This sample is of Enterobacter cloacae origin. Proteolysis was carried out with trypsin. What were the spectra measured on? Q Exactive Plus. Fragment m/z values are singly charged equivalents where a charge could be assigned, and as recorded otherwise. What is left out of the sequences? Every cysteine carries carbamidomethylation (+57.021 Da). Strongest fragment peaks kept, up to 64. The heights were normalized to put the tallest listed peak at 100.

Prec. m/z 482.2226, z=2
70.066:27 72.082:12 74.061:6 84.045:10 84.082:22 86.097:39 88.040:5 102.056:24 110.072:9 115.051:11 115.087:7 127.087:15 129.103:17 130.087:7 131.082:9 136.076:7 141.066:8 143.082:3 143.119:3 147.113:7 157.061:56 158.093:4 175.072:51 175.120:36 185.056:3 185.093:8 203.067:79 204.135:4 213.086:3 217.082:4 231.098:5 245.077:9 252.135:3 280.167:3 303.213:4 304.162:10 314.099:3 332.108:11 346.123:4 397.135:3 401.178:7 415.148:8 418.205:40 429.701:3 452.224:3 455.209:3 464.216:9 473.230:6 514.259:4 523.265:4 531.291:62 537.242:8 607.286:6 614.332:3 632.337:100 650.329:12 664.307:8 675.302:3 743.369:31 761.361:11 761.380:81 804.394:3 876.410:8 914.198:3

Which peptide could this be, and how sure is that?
{"SDETLNER": "near certain, 99%"}

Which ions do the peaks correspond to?
* 74.061 = T immonium
* 84.045 = E-H2O immonium
* 86.097 = L/I immonium
* 88.040 = D immonium
* 102.056 = E immonium
* 158.093 = y(1)-NH3+
* 175.072 = a(2)+
* 175.120 = y(1)+
* 185.056 = b(2)-H2O+
* 203.067 = b(2)+
* 213.086 = internal ET-H2O
* 217.082 = internal DE-CO
* 231.098 = internal ET
* 245.077 = internal DE
* 304.162 = y(2)+
* 314.099 = b(3)-H2O+
* 332.108 = b(3)+
* 346.123 = internal DET
* 401.178 = y(3)-NH3+
* 415.148 = b(4)-H2O+
* 418.205 = y(3)+
* 429.701 = y(7)-H2O++
* 514.259 = y(4)-NH3+
* 531.291 = y(4)+
* 614.332 = y(5)-H2O+
* 632.337 = y(5)+
* 743.369 = y(6)-H2O+
* 761.380 = y(6)+
* 876.410 = y(7)+

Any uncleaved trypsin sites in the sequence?
No.

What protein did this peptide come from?
Glycine--tRNA ligase beta subunit (glyS, A0AB37VI91), residues 593 to 600.

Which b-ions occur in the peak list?
b2 and b3.

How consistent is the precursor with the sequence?
By calculation the m/z is 482.2225, which means an error of +0.1 ppm.